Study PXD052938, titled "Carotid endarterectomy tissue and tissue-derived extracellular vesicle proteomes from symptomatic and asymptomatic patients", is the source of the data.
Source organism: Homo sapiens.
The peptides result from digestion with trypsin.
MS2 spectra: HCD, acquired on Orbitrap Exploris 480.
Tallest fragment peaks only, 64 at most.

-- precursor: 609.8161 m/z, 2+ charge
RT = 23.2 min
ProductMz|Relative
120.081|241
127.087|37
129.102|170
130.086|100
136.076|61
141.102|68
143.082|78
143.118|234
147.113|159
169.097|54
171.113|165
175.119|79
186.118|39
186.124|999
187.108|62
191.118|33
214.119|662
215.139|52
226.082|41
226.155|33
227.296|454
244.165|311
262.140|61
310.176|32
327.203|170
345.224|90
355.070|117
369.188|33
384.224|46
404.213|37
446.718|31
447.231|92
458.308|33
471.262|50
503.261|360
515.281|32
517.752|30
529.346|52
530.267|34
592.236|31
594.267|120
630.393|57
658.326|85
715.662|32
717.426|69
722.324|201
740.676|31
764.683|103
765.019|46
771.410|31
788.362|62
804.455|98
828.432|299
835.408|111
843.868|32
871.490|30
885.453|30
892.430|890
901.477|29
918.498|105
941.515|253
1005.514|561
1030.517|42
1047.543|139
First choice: NVIGLQM(ox)GTNR (99%)
PTMs: oxidation on M7 | Matched intensity: 62% | Cleavages seen: 7 of 10 | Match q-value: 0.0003 | Order not shown by the fragments: N1-V2, G8-N10
Peaks accounted for: 143.118 internal IG-CO, 171.113 internal IG, 175.119 y1, 186.124 a2, 214.119 b2, 310.176 b3-NH3, 327.203 b3, 384.224 b4, 446.718 y8(2+), 447.231 y4, 471.262 y9-CH4SO(2+), 503.261 y9(2+), 530.267 y5-CH4SO, 594.267 y5, 658.326 y6-CH4SO, 722.324 y6, 771.410 y7-CH4SO, 828.432 y8-CH4SO, 835.408 y7, 892.430 y8, 941.515 y9-CH4SO, 1005.514 y9